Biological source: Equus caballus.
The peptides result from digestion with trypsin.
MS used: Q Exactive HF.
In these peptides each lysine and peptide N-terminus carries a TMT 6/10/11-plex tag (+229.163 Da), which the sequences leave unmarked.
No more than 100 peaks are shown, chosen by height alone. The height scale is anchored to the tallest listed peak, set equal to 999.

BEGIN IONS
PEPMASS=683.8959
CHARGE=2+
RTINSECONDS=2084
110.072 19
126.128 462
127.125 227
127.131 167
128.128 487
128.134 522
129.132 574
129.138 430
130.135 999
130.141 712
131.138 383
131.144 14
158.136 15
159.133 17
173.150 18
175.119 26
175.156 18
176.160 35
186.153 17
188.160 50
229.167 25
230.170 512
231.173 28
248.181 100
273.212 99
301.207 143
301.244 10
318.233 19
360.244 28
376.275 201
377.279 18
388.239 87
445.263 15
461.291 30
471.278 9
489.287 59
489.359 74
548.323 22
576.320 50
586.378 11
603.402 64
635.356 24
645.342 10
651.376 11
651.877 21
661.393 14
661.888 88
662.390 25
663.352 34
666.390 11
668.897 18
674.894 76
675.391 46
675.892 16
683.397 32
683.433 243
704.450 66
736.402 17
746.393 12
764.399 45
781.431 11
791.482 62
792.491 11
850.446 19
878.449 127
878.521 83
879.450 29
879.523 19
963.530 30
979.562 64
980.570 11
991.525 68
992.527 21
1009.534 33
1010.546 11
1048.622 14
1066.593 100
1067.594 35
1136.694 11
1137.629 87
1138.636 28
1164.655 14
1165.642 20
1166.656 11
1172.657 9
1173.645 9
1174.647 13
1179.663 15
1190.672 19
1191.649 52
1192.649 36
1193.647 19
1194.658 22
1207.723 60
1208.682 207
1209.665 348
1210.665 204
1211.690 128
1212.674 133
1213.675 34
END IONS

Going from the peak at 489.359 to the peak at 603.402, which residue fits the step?
The residue matching the gap of 114.043 is asparagine (N), residue mass 114.043.

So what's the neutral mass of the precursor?
1365.777 Da. Working: subtract the proton mass 1.00728 from the m/z, then multiply by 2.

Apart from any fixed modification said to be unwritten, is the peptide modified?
No, none.

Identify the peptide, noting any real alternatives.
{"ASTSSTNLK": "99%"}

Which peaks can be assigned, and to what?
y1 376.28
y2 489.36
y3 603.40
y4 704.45
y5 791.48
y6 878.52
y7 979.56
y8 1066.59
b1 301.21
b2 388.24
b3 489.29
b4 576.32
b5 663.35
b6 764.40
b7 878.45
b8 991.53
y3-NH3 586.38
b3-H2O 471.28
b5-H2O 645.34
b6-H2O 746.39
a1 273.21
a2 360.24
a3 461.29
a4 548.32
a5 635.36
a6 736.40
a7 850.45
a8 963.53
precursor-H2O++ 674.89
cleaved tag 230.17
tag reporter 126.13
tag reporter 127.13
tag reporter 127.13
tag reporter 128.13
tag reporter 128.13
tag reporter 129.13
tag reporter 129.14
tag reporter 130.14
tag reporter 130.14
tag reporter 131.14
tag reporter 131.14
cleaved tag M+1 231.17
y1 M+1 377.28
precursor-H2O++ M+1 675.39
precursor-H2O++ M+2 675.89
y5 M+1 792.49
b7 M+1 879.45
y6 M+1 879.52
y7 M+1 980.57
b8 M+1 992.53
y8 M+1 1067.59